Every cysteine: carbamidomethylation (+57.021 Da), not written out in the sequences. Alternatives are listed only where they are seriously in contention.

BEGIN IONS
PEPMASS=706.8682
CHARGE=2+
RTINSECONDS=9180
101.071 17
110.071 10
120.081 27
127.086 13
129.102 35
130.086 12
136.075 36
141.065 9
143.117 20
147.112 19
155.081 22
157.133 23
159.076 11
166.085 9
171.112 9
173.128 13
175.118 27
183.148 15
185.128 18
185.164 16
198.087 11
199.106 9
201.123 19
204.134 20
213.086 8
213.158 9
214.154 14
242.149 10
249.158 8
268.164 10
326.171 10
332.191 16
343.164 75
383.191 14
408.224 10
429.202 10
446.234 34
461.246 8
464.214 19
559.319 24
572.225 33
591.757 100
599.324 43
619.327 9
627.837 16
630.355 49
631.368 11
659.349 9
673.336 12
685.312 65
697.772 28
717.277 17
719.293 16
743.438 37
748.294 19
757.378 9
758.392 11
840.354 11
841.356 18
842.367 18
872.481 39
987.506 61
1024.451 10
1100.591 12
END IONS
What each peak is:
y1 147.112
y3 332.191
y4 446.234
y5 559.319
y6 630.355
y7 743.438
y8 872.481
y9 987.506
y10 1100.591
y11^2 599.324
y12^2 627.837
b2 159.076
y1-H2O 129.102
y1-NH3 130.086
y12-NH3^2 619.327
b2-H2O 141.065
b3-H2O 198.087
b5-H2O 408.224
int(GPL) 268.164
int(PLD) 326.171
int(GPLD) 383.191
Imm-Q 101.071
Leading candidate: GTGPLDELAINGQK, 99%
Mods: none; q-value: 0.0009; Observed mass: 1411.722 Da; Stretches of unproven order: G1-T2, G12-Q13

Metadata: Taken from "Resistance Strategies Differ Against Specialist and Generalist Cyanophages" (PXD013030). Digestion of the proteins employed trypsin. Fragmentation by HCD; spectra measured on Q Exactive.